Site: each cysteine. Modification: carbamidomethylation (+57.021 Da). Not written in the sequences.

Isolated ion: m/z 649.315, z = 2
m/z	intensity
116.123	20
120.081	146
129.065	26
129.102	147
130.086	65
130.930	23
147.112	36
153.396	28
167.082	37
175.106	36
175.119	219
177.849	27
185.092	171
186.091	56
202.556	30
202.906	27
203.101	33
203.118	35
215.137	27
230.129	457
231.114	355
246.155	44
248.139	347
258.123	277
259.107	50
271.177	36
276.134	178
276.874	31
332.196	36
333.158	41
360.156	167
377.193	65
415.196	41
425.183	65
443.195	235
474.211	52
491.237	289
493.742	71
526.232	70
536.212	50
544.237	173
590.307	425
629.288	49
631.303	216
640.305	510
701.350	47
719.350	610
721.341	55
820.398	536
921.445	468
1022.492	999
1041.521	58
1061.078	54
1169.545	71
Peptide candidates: {"QFTTTEVNMAR": 0.99}
Mods: none | Molecular formula: C54H88N16O19S | Calculated mass: 1296.6132 Da | Protein: Prefoldin subunit 3 (VBP1, P61758) | Location: 168-178 | Species: Homo sapiens | Order taken from the database: Q1-F2
Labelled peaks:
116.123	20	?
120.081	146	imm. F
129.065	26	?
129.102	147	?
130.086	65	?
130.930	23	?
147.112	36	?
153.396	28	?
167.082	37	?
175.106	36	internal TT-CO
175.119	219	y1
177.849	27	?
185.092	171	internal TT-H2O
186.091	56	?
202.556	30	?
202.906	27	?
203.101	33	internal TT
203.118	35	?
215.137	27	?
230.129	457	?
231.114	355	?
246.155	44	y2
248.139	347	a2
258.123	277	b2-H2O
259.107	50	b2-NH3
271.177	36	?
276.134	178	b2
276.874	31	?
332.196	36	?
333.158	41	?
360.156	167	b3-NH3
377.193	65	y3
415.196	41	?
425.183	65	?
443.195	235	?
474.211	52	y4-NH3
491.237	289	y4
493.742	71	?
526.232	70	?
536.212	50	?
544.237	173	?
590.307	425	y5
629.288	49	?
631.303	216	?
640.305	510	precursor-H2O^2+
701.350	47	?
719.350	610	y6
721.341	55	?
820.398	536	y7
921.445	468	?
1022.492	999	y9
1041.521	58	?
1061.078	54	?
1169.545	71	?

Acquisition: The biological material was derived from Homo sapiens. The data were collected using HCD fragmentation.